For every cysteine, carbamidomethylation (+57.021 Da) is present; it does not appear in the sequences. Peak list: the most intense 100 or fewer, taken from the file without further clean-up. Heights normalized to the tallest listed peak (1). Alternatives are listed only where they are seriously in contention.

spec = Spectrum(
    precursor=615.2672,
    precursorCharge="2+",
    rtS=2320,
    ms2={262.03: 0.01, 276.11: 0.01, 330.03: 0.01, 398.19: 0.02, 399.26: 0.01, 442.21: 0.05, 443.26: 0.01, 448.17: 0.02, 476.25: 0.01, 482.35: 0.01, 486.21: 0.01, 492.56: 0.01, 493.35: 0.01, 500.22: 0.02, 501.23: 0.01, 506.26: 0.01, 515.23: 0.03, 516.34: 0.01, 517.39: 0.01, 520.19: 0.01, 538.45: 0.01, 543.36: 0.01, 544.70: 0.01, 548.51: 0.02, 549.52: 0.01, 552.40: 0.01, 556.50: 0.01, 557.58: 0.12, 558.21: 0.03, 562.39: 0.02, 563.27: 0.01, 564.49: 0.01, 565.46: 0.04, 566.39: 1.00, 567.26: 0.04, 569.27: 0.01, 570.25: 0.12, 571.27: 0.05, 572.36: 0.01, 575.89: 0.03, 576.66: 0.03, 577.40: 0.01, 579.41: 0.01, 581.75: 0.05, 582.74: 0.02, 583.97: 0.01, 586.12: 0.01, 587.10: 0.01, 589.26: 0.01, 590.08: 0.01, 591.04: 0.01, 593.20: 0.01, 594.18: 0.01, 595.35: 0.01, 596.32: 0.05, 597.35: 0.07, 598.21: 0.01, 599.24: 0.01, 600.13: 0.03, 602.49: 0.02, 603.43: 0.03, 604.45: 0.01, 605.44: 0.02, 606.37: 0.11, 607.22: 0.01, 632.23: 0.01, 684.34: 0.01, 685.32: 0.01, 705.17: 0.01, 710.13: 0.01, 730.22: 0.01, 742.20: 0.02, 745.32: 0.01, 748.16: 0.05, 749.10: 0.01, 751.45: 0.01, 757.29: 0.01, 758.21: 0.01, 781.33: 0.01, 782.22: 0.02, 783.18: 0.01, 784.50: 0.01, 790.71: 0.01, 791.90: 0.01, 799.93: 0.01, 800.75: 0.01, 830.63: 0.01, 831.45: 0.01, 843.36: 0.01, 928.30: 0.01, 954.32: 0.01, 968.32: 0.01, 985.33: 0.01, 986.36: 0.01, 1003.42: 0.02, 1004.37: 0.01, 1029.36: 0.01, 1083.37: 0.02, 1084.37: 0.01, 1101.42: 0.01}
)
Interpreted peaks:
* 448.17 = y4
* 782.22 = b6
* 566.39 = precursor-H3PO4^2+
* 606.37 = precursor-H2O^2+
* 783.18 = b6 isotope
Proposed sequence: KEELS[Phospho]DSVDK
P(correct): 0.95
Modifications: phosphorylation on S5
Share of listed intensity explained: 43%
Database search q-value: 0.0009
Protein: Transcriptional regulator ATRX (Atrx, Q61687)
Position in protein: 1037-1046
Neutral mass: 1228.520 Da
Order not fixed by the main ion series: K1-D6, S7-K10

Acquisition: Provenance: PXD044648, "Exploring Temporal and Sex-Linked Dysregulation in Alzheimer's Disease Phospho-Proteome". Sample from Mus musculus. Sample details: material: hippocampus; time: 9 months of age; extract: TiO2-enriched phosphopeptides. Enzyme used for proteolysis: trypsin. The spectra come from LTQ Orbitrap Elite, and fragmentation was by CID. Fragments were measured at unit resolution, so match them within 0.5 m/z.